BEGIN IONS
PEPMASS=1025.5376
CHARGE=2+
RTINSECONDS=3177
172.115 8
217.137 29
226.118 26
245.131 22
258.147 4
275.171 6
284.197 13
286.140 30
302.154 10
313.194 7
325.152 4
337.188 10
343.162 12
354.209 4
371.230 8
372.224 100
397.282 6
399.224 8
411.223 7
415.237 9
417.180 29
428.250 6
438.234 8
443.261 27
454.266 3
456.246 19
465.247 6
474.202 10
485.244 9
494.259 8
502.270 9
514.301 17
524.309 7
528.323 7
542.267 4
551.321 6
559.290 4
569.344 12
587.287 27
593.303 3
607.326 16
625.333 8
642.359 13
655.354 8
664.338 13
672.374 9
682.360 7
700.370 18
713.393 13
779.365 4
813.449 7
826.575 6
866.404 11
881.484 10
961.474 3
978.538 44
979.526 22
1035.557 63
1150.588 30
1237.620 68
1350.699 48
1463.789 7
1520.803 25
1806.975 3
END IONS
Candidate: MIGDLGLLSDGPPAAQAAPQK (0.99)
Mods: none | Bond coverage: 17 of 20 | Source protein: Curli production assembly/transport component csgg (CCNA_02207, A0A0H3CBG3) | Species: Caulobacter vibrioides | Order not fixed by the main ion series: M1-I2, P13-A14, Q20-K21
Peaks accounted for: 275.17 is y2; 372.22 is y3; 443.26 is y4; 514.30 is y5; 642.36 is y6; 713.39 is y7; 881.48 is y9; 978.54 is y10; 1035.56 is y11; 1150.59 is y12; 1237.62 is y13; 1350.70 is y14; 1463.79 is y15; 1520.80 is y16; 245.13 is b2; 302.15 is b3; 417.18 is b4; 587.29 is b6; 700.37 is b7; 813.45 is b8; 258.15 is y2-NH3; 625.33 is y6-NH3; 682.36 is b7-H2O; 217.14 is a2; 559.29 is a6; 672.37 is a7; 226.12 is internal PQ; 284.20 is internal LGL; 286.14 is internal IGD; 337.19 is internal PPAA; 343.16 is internal GDLG; 371.23 is internal GLLS; 397.28 is internal LGLL; 399.22 is internal IGDL; 465.25 is internal PPAAQ

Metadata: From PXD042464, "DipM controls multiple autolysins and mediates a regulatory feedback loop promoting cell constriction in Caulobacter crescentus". The analysed material came from Caulobacter vibrioides. Recorded for this sample: strain: NA1000 derivative; material: cells; extract: anti-FLAG co-immunoprecipitation after formaldehyde crosslinking. The proteins were cleaved with trypsin. These are HCD spectra acquired on Q Exactive Plus.